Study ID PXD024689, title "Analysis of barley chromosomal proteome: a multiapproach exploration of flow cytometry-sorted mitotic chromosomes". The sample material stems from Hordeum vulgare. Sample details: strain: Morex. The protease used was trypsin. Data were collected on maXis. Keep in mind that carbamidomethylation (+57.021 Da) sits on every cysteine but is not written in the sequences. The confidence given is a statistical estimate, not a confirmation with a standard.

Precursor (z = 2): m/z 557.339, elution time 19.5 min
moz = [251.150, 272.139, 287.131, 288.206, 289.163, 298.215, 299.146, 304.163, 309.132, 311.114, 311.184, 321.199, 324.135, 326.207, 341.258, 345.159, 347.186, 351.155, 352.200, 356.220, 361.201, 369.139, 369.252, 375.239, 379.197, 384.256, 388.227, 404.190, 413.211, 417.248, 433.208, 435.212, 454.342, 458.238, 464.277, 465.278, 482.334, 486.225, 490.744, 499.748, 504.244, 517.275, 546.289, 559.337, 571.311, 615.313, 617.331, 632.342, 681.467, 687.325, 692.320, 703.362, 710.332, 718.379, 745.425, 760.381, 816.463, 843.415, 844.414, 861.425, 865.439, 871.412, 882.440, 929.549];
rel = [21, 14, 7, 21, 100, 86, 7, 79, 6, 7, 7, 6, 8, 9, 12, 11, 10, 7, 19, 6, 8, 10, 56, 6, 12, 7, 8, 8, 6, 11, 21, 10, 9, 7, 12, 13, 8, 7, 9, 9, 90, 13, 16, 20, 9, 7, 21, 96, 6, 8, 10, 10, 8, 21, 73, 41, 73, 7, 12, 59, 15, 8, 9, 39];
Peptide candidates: {"AILALKAEER": "secure"}
Chemical formula: C49H88N14O15; Calculated mass: 1112.6554 Da; Matched intensity: 49%; Cleavages seen: 7 of 9; Stretches of unproven order: A1-I2, E9-R10
Identified fragments:
298.215,b3
304.163,y2
341.258,a4
369.252,b4
433.208,y3
454.342,a5
465.278,y8²⁺
482.334,b5
504.244,y4
615.313,y5-NH3
632.342,y5
681.467,b7
745.425,y6
816.463,y7
929.549,y8